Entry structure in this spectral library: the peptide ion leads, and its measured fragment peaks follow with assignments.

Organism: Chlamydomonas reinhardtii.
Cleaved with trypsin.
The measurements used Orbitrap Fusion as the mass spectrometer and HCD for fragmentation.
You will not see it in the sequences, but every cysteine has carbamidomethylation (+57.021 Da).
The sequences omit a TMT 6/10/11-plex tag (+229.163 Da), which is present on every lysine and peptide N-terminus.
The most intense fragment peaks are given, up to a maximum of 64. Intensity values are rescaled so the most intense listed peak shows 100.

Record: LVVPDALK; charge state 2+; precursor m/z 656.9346
> 164.227 [1]
> 173.150 [2]
> 173.476 [1]
> 176.160 [3]
> 229.167 [2]
> 230.170 [30] cleaved tag
> 284.124 [2] int. PDA
> 315.260 [13] a1
> 342.254 [1]
> 343.254 [36] b1
> 376.276 [19] y1
> 386.742 [2] y5++
> 414.328 [6] a2
> 441.327 [3]
> 442.323 [62] b2
> 489.361 [7] y2
> 513.398 [7] a3
> 540.390 [3]
> 541.322 [1]
> 541.392 [71] b3
> 559.397 [2]
> 560.398 [43] y3
> 578.363 [1]
> 615.348 [5]
> 617.365 [2]
> 618.361 [2]
> 647.928 [3] parent-H2O++
> 675.424 [5] y4
> 714.412 [1]
> 753.473 [22] b5
> 771.480 [4]
> 772.478 [100] y5
> 824.511 [5] b6
> 871.547 [27] y6
> 937.594 [6] b7
> 955.605 [2]
> 970.615 [21] y7
> 1083.703 [7]
> 1137.708 [2]
> 1154.750 [1]
> 1155.736 [30]
> 1158.746 [16]
Reliability: very strong, 99%

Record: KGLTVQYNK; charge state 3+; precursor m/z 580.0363
> 136.076 [10] imm. Y
> 173.478 [31]
> 175.119 [28]
> 226.119 [9]
> 230.170 [100] cleaved tag
> 248.180 [22]
> 288.204 [16]
> 301.142 [15]
> 301.690 [9]
> 315.260 [20]
> 330.273 [12]
> 333.192 [10]
> 343.254 [36]
> 365.276 [10]
> 376.276 [48] y1
> 378.143 [12]
> 379.273 [10] b3++
> 429.795 [31] b4++
> 433.304 [12]
> 444.298 [11]
> 447.314 [16]
> 456.343 [10]
> 465.335 [12]
> 479.329 [19] b5++
> 486.310 [10]
> 490.323 [17] y2
> 505.315 [13]
> 525.186 [9]
> 529.366 [10]
> 543.361 [28] b6++
> 547.293 [10]
> 565.364 [9]
> 574.361 [25] parent-NH3+++
> 576.358 [16]
> 585.387 [16]
> 602.374 [36]
> 624.899 [10] b7++
> 653.385 [30] y3
> 673.414 [11] b8-NH3++
> 690.384 [10]
> 705.402 [22]
> 714.423 [17]
> 715.394 [14]
> 764.439 [9]
> 781.448 [24] y4
> 783.480 [10]
> 785.479 [10]
> 790.985 [53]
> 792.493 [54]
> 816.446 [15]
> 817.487 [15]
> 818.483 [52]
> 836.445 [10]
> 841.499 [24]
> 871.484 [15]
> 900.459 [13]
> 931.573 [19]
> 944.592 [9]
> 1001.565 [18]
> 1002.581 [22]
> 1003.604 [78]
> 1004.587 [29]
> 1005.616 [50]
> 1006.611 [61]
Reliability: strong, 90%

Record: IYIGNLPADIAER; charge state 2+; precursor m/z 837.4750
> 147.963 [3]
> 158.092 [3] y1-NH3
> 168.531 [3]
> 173.149 [3]
> 173.461 [4]
> 173.481 [7]
> 175.119 [33] y1
> 176.159 [4]
> 201.087 [3] int. AE
> 230.170 [56] cleaved tag
> 269.124 [3]
> 284.124 [18] int. PAD
> 287.136 [4] y2-NH3
> 315.259 [35] a1
> 342.257 [3]
> 343.254 [62] b1
> 358.171 [6] y3-NH3
> 369.214 [4]
> 375.201 [6] y3
> 397.208 [5] int. LPAD
> 452.279 [3]
> 468.246 [3] int. PADIA
> 471.258 [3] y4-NH3
> 478.324 [7] a2
> 488.283 [94] y4
> 505.321 [3]
> 506.318 [60] b2
> 586.288 [5] y5-NH3
> 591.408 [12] a3
> 603.311 [4] y5
> 619.404 [36] b3
> 676.427 [14] b4
> 754.373 [7] y7-NH3
> 762.466 [5]
> 771.400 [42] y7
> 789.465 [3]
> 790.468 [53] b5
> 805.468 [3]
> 816.460 [3]
> 828.475 [8] parent-H2O++
> 828.964 [24] parent-NH3++
> 875.557 [14] a6
> 884.482 [14] y8
> 902.542 [3]
> 903.551 [71] b6
> 981.505 [5] y9-NH3
> 998.532 [14] y9
> 1038.524 [3] y10-NH3
> 1055.549 [78] y10
> 1071.636 [5] b8
> 1168.635 [47] y11
> 1186.668 [60] b9
> 1299.747 [8] b10
> 1300.767 [3]
> 1314.659 [3] y12-NH3
> 1331.696 [100] y12
> 1370.795 [6] b11
> 1371.772 [3]
> 1444.779 [19]
> 1498.792 [4]
> 1499.831 [14] b12
> 1501.794 [5]
> 1516.816 [65]
> 1520.802 [7]
Reliability: very strong, 99%

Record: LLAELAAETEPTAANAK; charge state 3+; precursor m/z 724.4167
> 120.080 [36]
> 136.075 [18]
> 167.081 [14]
> 171.113 [16]
> 173.473 [82]
> 181.098 [21]
> 183.149 [22]
> 199.109 [16]
> 211.144 [27]
> 214.119 [15]
> 230.170 [49] cleaved tag
> 271.132 [14]
> 284.125 [22]
> 337.670 [15]
> 376.275 [100] y1
> 411.688 [13]
> 412.188 [25]
> 419.275 [19]
> 420.774 [22]
> 447.313 [30] y2
> 451.272 [20] y7++
> 461.218 [18]
> 467.802 [21]
> 468.310 [15]
> 473.331 [21]
> 489.361 [14]
> 561.356 [30] y3
> 576.391 [21]
> 631.400 [16]
> 632.394 [34] y4
> 656.419 [43] b4
> 671.396 [13]
> 674.338 [26]
> 675.340 [31]
> 677.444 [24]
> 678.441 [28]
> 689.413 [18]
> 702.360 [14]
> 703.426 [41] y5
> 708.379 [14]
> 715.411 [15]
> 715.941 [32]
> 740.485 [14]
> 758.393 [14]
> 769.505 [42] b5
> 791.533 [20]
> 800.490 [52]
> 821.366 [16]
> 822.375 [23]
> 823.372 [27]
> 836.438 [26]
> 840.549 [73] b6
> 901.528 [94] y7
> 911.580 [33] b7
> 914.410 [17]
> 927.497 [21]
> 1000.662 [17]
> 1001.662 [29]
> 1002.670 [36]
> 1040.610 [24] b8
> 1056.531 [29]
> 1138.126 [13]
> 1168.554 [13]
> 1270.702 [15] b10
Reliability: very strong, 99%